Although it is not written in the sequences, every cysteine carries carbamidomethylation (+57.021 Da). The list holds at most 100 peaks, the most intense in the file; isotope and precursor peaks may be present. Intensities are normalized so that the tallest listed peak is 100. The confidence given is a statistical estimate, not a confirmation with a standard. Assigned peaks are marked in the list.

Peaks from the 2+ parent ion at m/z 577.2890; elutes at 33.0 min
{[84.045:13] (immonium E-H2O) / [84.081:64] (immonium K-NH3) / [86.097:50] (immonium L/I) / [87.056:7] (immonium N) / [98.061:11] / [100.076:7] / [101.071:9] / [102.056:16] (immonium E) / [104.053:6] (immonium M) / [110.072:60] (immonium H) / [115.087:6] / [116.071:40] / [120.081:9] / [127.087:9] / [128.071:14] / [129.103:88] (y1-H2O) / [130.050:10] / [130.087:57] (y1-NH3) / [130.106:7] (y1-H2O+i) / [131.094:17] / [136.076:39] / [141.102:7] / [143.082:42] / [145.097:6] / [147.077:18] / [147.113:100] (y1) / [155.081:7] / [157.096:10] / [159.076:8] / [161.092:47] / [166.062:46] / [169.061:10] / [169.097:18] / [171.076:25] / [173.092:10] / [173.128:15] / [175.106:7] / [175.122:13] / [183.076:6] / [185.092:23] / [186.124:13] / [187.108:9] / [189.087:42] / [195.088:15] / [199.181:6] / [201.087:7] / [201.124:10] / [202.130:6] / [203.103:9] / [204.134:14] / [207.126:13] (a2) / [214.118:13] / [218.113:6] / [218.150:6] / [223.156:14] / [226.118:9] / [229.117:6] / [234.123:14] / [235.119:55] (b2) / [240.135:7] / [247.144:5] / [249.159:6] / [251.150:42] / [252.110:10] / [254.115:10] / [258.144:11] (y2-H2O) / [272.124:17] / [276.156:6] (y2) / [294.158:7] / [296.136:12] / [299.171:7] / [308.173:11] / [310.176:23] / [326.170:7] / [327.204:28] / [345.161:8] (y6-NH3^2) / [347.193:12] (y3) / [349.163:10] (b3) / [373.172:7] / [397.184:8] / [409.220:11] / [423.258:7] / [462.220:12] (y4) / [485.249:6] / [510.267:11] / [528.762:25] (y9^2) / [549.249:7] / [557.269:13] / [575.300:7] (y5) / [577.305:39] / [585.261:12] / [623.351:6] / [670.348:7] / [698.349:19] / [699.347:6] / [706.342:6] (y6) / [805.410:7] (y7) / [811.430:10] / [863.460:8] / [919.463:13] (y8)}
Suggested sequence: PHNVMIDAEK
Probability correct: 0.99
Close rivals: none
Elemental formula: C49H80N14O16S; Precursor error: +3.2 ppm; Explained intensity: 38%; Cleavages seen: 9 of 9; From protein: Casein kinase II subunit alpha (kin-3, P18334); Precursor neutral mass: 1152.563 Da; Residues whose order the peaks leave open: none

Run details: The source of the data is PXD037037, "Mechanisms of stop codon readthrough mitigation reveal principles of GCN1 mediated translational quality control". Species listed for the study: Caenorhabditis elegans and Homo sapiens. The protein sample was treated with trypsin for digestion. Fragmentation by HCD; spectra measured on Q Exactive HF.